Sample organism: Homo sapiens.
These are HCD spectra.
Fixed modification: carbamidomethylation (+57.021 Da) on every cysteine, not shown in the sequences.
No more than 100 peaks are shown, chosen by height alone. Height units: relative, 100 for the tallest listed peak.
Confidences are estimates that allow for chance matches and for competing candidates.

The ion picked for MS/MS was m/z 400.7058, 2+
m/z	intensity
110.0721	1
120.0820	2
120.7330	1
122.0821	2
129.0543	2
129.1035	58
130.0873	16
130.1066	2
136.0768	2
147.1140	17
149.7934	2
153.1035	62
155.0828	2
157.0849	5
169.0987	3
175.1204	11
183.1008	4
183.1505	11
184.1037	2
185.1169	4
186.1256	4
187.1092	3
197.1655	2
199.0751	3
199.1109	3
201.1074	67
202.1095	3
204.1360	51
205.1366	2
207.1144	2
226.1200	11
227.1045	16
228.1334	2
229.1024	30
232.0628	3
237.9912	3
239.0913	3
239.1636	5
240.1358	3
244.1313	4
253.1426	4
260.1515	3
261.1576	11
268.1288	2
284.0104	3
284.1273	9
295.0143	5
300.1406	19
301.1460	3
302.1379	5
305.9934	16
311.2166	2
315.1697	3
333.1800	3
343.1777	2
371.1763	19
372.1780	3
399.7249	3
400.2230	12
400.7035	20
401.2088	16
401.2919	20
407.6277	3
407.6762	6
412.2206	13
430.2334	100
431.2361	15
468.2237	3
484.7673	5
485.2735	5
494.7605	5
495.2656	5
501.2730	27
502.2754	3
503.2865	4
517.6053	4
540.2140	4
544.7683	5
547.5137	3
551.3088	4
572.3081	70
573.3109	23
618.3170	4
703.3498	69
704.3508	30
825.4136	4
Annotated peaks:
* 147.1140 = y1
* 204.1360 = y2
* 333.1800 = y3
* 430.2334 = y4
* 501.2730 = y5
* 572.3081 = y6
* 703.3498 = y7
* 229.1024 = b2
* 300.1406 = b3
* 371.1763 = b4
* 129.1035 = y1-H2O
* 130.0873 = y1-NH3
* 186.1256 = y2-H2O
* 187.1092 = y2-NH3
* 315.1697 = y3-H2O
* 412.2206 = y4-H2O
* 201.1074 = a2
* 400.7035 = p(2+)
* 169.0987 = internal AP
* 199.1109 = internal PE-CO
* 227.1045 = internal PE
* 240.1358 = internal AAP
* 284.1273 = internal PEG
* 130.1066 = y1-H2O 13C
* 202.1095 = a2 13C
* 301.1460 = b3 13C
* 372.1780 = b4 13C
* 401.2088 = p(2+) 13C
* 431.2361 = y4 13C
* 502.2754 = y5 13C
* 573.3109 = y6 13C
* 704.3508 = y7 13C
Sequences that fit:
#1 PMAAPEGK [0.99]
Modified residues: none; Chemical formula: C34H57N9O11S; Monoisotopic mass: 799.3898 Da; Precursor error: +9.0 ppm; Explained intensity: 70%; Protein: EP300-interacting inhibitor of differentiation 1 (EID1, Q9Y6B2); Position in protein: 65-72; Measured neutral mass: 799.397 Da